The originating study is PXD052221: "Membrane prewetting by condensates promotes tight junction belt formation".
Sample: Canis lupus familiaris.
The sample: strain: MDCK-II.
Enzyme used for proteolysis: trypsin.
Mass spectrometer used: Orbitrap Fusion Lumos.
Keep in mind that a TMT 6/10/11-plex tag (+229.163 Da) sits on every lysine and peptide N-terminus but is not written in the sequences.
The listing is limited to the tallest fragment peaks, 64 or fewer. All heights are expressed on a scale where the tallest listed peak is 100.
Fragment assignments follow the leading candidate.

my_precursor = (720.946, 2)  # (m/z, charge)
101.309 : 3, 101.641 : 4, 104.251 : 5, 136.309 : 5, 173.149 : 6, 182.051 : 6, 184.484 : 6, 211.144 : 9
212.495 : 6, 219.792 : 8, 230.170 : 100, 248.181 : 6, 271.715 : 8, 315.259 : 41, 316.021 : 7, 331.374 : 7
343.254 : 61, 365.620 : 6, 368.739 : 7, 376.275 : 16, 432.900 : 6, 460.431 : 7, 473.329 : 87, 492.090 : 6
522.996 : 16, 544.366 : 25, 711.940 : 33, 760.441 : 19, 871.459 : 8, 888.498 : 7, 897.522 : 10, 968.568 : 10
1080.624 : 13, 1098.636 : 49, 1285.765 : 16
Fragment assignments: y1 +K at 376.28, y2 +P at 473.33, y3 +A at 544.37, y5 +SE at 760.44, y6 +Q at 888.50, y8 +PL at 1098.64, b1 +L at 343.25, b6 at 897.52, b7 +A at 968.57, y8-H2O at 1080.62, a1 at 315.26, parent-H2O²⁺ at 711.94, internal PL at 211.14, whole tag at 230.17
Sequence: LPLQSEAPK [99%]
Chemical formula: C60[13C]8H115N13[15N]2O18
Share of listed intensity explained: 76%
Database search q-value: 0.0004
Organism: Canis lupus
Measured neutral mass: 1439.877 Da
Residues the ladder does not order: P2-L3, S5-E6